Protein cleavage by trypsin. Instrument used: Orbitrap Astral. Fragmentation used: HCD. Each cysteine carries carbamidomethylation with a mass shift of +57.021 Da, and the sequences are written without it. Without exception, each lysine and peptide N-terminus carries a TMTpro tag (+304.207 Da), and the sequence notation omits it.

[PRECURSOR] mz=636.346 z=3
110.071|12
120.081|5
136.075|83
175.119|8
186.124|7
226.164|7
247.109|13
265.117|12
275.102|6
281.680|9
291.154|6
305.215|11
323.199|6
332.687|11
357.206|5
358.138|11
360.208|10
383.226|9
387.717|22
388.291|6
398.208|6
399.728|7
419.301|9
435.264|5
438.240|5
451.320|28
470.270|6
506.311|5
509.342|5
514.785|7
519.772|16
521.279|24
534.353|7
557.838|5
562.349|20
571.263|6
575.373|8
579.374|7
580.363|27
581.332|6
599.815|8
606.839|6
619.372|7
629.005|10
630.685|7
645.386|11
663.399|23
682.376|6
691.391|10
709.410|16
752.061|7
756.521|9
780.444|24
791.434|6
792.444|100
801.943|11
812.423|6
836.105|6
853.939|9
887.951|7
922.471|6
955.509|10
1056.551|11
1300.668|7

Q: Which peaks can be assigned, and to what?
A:
* 136.075 = Imm-Y
* 226.164 = y1++
* 247.109 = int(YT-H2O)
* 265.117 = int(YT)
* 281.680 = y2-H2O++
* 305.215 = whole tag
* 451.320 = y1+
* 534.353 = a3+
* 562.349 = b3+
* 580.363 = y2+
* 645.386 = b4-H2O+
* 663.399 = b4+
* 691.391 = y3-H2O+
* 709.410 = y3+
* 780.444 = y4+
* 792.444 = b5+
* 955.509 = b6+
* 1056.551 = b7+

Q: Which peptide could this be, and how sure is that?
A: GSITEYTAAEEK
Estimated probability: 0.99